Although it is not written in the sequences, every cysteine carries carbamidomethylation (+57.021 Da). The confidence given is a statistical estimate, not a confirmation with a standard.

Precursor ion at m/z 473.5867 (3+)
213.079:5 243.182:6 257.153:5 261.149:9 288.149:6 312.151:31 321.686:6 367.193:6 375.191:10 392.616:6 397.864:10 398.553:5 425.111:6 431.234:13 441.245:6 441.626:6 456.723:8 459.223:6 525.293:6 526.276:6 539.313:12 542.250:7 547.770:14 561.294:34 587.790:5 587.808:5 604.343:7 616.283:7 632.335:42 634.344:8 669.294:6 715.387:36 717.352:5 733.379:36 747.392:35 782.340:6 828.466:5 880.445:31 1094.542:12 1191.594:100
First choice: VKPDVFTAEEKR - secure, 99%
Mods: none; Precursor error: -12.9 ppm; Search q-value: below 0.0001; Measured neutral mass: 1417.738 Da
Annotated peaks: y(10) 1191.594, y(5) 632.335, y(6) 733.379, y(4) 561.294, internal PDV 312.151, y(7) 880.445, y(9)(2+) 547.770, b(5) 539.313, y(9) 1094.542, y(6)(2+) 367.193, internal PDVF 459.223, y(10)-NH3(2+) 587.790

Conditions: Digestion protease: trypsin.